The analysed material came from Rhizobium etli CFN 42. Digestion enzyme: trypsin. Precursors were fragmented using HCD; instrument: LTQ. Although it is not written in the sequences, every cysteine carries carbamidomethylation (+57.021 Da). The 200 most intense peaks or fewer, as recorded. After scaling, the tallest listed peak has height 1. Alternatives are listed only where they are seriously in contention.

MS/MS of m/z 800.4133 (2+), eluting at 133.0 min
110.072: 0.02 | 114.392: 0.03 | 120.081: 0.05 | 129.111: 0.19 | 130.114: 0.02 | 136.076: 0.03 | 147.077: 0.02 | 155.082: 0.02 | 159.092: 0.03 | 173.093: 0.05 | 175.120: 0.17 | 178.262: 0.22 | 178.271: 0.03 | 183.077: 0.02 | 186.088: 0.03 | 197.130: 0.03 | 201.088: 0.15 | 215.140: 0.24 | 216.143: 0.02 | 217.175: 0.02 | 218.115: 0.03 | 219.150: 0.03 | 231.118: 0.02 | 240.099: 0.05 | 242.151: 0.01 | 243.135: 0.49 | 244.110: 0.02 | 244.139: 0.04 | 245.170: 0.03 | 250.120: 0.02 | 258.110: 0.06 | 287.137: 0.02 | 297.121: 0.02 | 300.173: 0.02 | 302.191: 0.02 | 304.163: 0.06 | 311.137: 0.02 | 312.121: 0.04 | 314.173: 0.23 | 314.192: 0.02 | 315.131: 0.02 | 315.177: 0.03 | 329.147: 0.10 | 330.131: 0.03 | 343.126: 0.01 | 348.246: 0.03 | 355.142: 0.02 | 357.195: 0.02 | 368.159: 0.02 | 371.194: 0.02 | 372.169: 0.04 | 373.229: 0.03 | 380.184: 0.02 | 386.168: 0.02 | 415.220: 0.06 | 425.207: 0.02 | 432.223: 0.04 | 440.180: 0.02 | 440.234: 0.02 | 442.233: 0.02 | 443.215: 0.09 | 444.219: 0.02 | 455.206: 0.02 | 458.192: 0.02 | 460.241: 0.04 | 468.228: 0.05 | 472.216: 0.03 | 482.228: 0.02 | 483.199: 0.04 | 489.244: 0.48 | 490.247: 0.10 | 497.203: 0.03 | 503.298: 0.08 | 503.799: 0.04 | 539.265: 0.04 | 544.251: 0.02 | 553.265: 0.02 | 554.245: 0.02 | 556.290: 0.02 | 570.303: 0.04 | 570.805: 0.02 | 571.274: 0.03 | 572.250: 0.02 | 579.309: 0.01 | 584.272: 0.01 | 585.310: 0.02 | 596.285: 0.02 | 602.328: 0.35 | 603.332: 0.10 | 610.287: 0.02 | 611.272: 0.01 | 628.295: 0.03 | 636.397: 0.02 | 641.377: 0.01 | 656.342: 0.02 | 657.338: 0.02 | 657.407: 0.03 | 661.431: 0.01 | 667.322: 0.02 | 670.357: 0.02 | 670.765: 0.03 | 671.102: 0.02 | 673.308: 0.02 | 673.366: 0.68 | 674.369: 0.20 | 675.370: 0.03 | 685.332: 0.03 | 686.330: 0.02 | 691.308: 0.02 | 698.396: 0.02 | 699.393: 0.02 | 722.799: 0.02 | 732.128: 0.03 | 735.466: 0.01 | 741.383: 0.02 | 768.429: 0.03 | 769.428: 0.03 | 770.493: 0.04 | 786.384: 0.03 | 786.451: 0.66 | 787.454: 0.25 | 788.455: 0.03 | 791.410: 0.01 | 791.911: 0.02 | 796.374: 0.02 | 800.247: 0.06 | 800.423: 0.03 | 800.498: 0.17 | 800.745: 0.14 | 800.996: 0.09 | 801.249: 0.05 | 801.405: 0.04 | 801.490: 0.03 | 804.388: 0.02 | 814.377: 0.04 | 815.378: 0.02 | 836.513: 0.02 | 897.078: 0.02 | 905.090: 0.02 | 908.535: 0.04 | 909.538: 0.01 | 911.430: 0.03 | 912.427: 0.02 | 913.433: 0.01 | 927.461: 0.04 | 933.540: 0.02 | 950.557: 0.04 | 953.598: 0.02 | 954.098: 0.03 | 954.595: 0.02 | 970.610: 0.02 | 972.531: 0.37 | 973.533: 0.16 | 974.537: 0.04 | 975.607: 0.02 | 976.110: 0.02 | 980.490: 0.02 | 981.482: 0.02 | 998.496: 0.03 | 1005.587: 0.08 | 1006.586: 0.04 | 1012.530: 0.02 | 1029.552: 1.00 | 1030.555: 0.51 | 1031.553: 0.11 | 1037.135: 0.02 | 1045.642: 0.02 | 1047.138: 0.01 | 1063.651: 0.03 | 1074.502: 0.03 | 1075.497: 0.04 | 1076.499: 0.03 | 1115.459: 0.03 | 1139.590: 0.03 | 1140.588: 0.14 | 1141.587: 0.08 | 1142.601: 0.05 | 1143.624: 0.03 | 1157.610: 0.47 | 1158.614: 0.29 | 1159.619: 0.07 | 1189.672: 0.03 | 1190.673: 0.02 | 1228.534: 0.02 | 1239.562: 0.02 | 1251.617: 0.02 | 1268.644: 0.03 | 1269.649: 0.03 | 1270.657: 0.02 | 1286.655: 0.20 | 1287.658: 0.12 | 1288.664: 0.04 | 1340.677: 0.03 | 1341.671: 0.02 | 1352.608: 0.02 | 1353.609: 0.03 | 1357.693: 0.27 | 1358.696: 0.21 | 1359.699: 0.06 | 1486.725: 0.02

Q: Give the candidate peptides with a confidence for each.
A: {"LEAEQGWLALGQER": 0.99}

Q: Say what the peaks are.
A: 1029.55 [y9], 673.37 [y6], 786.45 [y7], 1030.56 [y9 isotope], 243.14 [b2], 489.24 [y4], 1157.61 [y10], 972.53 [y8], 602.33 [y5], 1158.61 [y10 isotope], 1357.69 [y12], 787.45 [y7 isotope], 215.14 [a2], 314.17 [b3], 1358.70 [y12 isotope], 1286.66 [y11], 674.37 [y6 isotope], 175.12 [y1], 973.53 [y8 isotope], 201.09 [int. EA], 1140.59 [y10-NH3], 1287.66 [y11 isotope], 1031.55 [y9 2nd isotope], 603.33 [y5 isotope], 490.25 [y4 isotope], 329.15 [int. AEQ], 443.22 [b4], 1141.59 [y10-NH3 isotope], 1159.62 [y10 2nd isotope], 304.16 [y2], 258.11 [int. EQ], 415.22 [a4], 1359.70 [y12 2nd isotope], 173.09 [int. EA-CO], 240.10 [int. EQ-H2O], 927.46 [b8], 570.30 [y10-H2O++], 814.38 [b7], 974.54 [y8 2nd isotope], 244.14 [b2 isotope], 432.22 [y3], 312.12 [int. EAE-H2O], 372.17 [int. QGW], 1288.66 [y11 2nd isotope], 788.46 [y7 2nd isotope], 628.30 [b6], 315.18 [b3 isotope], 571.27 [b5], 998.50 [b9], 330.13 [int. EAE], 769.43 [y7-NH3], 786.38 [a7], 1269.65 [y11-H2O isotope], 1268.64 [y11-H2O], 675.37 [y6 2nd isotope], 186.09 [int. QG], 159.09 [W immonium], 472.22 [y4-NH3], 1340.68 [y12-NH3], 386.17 [int. AEQG], 311.14 [int. AEQ-H2O], 244.11 [int. GW], 458.19 [int. EAEQ], 216.14 [a2 isotope], 444.22 [b4 isotope], 610.29 [b6-H2O], 357.20 [int. GWL], 570.81 [y10-H2O++ isotope], 183.08 [int. EA-H2O], 315.13 [int. EQG], 656.34 [y6-NH3], 1486.73 [y13], 1341.67 [y12-NH3 isotope], 1012.53 [y9-NH3], 297.12 [int. EQG-H2O], 554.25 [b5-NH3], 815.38 [b7 isotope], 1270.66 [y11-H2O 2nd isotope], 425.21 [b4-H2O], 791.91 [precursor-H2O++ isotope], 553.27 [b5-H2O], 980.49 [b9-H2O], 287.14 [y2-NH3], 300.17 [int. WL], 611.27 [b6-NH3], 579.31 [y10++], 791.41 [precursor-H2O++], 242.15 [int. ALG]

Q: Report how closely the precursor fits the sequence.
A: By calculation the m/z is 800.4099, which means an error of +4.2 ppm.

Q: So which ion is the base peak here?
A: m/z 1029.552 represents y9, namely the last 9 residues (GWLALGQER), charge 1+.

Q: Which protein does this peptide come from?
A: Nucleoside-diphosphate-sugar epimerase protein (RHE_CH00307, Q2KDF7), residues 132 to 145.